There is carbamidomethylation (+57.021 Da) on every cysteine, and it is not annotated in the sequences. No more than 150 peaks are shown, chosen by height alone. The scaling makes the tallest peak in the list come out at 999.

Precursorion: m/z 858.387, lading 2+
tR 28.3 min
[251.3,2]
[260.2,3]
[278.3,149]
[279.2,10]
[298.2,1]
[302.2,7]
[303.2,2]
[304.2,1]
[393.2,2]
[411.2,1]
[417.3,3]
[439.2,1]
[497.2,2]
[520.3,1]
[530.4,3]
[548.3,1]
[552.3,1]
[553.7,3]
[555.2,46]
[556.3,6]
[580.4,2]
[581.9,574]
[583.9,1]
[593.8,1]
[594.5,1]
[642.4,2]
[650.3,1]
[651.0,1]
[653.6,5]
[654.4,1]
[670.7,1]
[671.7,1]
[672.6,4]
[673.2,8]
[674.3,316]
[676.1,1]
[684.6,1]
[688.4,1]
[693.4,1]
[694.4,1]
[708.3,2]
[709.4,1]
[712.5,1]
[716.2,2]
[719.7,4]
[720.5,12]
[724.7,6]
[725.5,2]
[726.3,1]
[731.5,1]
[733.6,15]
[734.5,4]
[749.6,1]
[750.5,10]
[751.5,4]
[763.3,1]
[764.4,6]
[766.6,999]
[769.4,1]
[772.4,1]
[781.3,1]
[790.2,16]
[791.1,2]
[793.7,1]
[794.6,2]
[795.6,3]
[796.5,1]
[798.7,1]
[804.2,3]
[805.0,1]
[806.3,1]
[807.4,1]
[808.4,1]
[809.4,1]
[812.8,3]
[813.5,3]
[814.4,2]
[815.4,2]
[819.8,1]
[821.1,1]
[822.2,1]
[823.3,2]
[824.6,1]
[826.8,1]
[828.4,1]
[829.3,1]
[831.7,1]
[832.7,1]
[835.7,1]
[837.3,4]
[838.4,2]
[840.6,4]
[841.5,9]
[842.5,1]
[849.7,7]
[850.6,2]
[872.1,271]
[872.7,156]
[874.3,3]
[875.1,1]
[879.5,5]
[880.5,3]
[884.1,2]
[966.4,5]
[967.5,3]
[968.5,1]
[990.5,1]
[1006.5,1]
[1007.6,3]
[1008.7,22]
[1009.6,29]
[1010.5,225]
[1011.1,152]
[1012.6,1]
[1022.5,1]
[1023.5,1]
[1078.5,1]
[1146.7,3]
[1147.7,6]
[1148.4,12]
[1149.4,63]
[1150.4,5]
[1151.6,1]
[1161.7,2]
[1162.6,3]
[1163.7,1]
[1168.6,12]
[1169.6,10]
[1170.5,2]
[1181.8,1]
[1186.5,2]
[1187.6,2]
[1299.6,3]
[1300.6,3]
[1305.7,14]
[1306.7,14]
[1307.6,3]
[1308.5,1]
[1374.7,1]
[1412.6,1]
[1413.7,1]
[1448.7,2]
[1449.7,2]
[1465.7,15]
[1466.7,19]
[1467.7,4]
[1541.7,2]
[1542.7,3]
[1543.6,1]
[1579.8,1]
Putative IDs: {"HLCHCEEGYILER": "high"}
Mods: only the fixed ones; Chemical formula: C72H110N22O23S2; Intensity explained: 1%; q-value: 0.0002; From protein: Low-density lipoprotein receptor-related protein 2 (LRP2, P98164); Organism: Homo sapiens; Precursor neutral mass: 1714.759 Da; Order not fixed by the main ion series: H1-C5, E6-R13
Peak labels:
1008.7	y8

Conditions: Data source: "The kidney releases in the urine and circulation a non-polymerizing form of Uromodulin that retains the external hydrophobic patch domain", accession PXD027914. This sample is of Homo sapiens origin. Experimental condition: method: Orbitrap Fusion Lumos, trypsin digest, CID. Peptides were generated by digestion with trypsin. Fragmentation was carried out by CID. Fragments were measured at unit resolution, so match them within 0.5 m/z.